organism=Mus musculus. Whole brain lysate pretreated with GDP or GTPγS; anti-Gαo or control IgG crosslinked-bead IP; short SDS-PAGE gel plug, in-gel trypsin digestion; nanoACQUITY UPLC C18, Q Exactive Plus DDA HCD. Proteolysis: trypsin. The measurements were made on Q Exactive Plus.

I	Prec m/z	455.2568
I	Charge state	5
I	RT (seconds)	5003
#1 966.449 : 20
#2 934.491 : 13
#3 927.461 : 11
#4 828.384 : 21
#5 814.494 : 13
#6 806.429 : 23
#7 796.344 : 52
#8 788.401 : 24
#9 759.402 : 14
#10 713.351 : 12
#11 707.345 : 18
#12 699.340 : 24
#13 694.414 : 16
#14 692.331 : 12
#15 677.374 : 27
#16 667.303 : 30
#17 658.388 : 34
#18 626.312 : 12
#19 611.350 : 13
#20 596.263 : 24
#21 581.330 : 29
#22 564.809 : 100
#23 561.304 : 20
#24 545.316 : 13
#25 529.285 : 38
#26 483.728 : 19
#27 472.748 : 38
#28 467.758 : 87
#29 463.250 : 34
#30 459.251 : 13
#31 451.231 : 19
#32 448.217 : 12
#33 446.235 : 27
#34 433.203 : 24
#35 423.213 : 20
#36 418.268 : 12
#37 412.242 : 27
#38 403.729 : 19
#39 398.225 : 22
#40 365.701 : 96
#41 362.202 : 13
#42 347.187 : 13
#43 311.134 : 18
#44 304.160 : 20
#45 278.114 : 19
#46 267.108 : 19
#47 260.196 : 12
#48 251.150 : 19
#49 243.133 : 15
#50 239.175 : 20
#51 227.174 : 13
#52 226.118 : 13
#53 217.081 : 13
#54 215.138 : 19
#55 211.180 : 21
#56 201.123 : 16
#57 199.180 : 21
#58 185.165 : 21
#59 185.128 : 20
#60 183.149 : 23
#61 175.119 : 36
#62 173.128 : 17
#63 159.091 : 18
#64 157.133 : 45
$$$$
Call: KVAAGHELQPLAIVDQRPSSR, near certain, 99%
Modifications: none
From protein: Gap junction alpha-1 protein (Gja1, P23242)
Taxon: Mus musculus
Order not shown by the fragments: K1-E7, P10-L11, Q16-R17, P18-S20
Ions assigned: 564.809 y10++; 365.701 y6++; 467.758 b9++; 529.285 y9++; 472.748 y8++; 175.119 y1; 446.235 y4; 423.213 y7++; 403.729 b8++; 347.187 b7++; 927.461 y8-NH3